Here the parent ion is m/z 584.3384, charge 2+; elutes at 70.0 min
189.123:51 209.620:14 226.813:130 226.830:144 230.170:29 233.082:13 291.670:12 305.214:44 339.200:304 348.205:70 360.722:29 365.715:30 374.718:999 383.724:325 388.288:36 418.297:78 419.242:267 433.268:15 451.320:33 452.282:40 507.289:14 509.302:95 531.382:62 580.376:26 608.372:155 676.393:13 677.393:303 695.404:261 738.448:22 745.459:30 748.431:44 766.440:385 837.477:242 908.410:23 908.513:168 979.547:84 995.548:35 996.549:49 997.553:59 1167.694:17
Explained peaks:
| m/z | ion |
|---|---|
| 189.123 | y(2) +VA |
| 452.282 | b(1) +(+304.21)-F |
| 509.302 | b(2) +G |
| 608.372 | b(3) +V |
| 695.404 | b(4) +S |
| 766.440 | b(5) +A |
| 837.477 | b(6) +A |
| 908.513 | b(7) +A |
| 979.547 | b(8) +A |
| 677.393 | b(4)-H2O |
| 748.431 | b(5)-H2O |
| 580.376 | a(3) |
| 738.448 | a(5) |
| 305.214 | intact tag |
Putative IDs:
  (+304.21)-FGVSAAAAVA 99%
PTMs: a TMTpro tag on the N-terminus
Elemental formula: C47[13C]7H87N11[15N]2O15
Precursor error: +0.2 ppm
Bond coverage: 8 of 9
Measured neutral mass: 1166.662 Da
Order not fixed by the main ion series: V9-A10

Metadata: Proteins were cut into peptides with trypsin. Acquired on Orbitrap Fusion Lumos.